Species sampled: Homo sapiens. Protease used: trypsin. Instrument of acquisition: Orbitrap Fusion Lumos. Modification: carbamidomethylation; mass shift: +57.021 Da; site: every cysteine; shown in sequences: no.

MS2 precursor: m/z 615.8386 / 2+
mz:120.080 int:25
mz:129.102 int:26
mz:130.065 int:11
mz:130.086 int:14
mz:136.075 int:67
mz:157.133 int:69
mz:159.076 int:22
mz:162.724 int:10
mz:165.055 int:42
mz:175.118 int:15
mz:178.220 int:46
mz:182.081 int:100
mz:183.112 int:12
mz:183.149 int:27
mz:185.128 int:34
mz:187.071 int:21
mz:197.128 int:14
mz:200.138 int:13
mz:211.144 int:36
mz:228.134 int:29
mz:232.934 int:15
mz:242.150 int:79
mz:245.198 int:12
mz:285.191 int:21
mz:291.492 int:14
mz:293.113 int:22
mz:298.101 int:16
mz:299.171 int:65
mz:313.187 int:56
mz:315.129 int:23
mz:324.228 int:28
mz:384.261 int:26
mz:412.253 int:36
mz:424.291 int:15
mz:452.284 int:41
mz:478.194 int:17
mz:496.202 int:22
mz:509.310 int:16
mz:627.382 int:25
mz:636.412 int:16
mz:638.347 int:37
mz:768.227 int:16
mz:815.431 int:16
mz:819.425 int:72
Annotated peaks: y1 +Y (182.081), y4 +QGE (496.202), y7 +PLI (819.425), b2 +AI (185.128), b3 +G (242.150), b4 +A (313.187), b5 +V (412.253), b6 +P (509.310), y2-H2O (293.113), y4-H2O (478.194), a2 (157.133), a4 (285.191), a5 (384.261), internal GE-CO (159.076), internal PL-CO (183.149), internal GE (187.071), internal VP (197.128), internal PL (211.144), internal GAV (228.134), internal IQG (299.171), internal QGE (315.129), internal PLI (324.228), internal PLIQ (452.284), internal PLIQGE (638.347), imm Y (136.075)
Shortlist:
1. AIGAVPLIQGEY: 0.99
Modified residues: none
Bond coverage: 7 of 11
From protein: Cathepsin D (CTSD, P07339)
Residues: 314-325
Species: Homo sapiens
Neutral mass: 1229.663 Da
Termini: one end was not made by the enzyme
Order not fixed by the main ion series: A1-I2, Q9-E11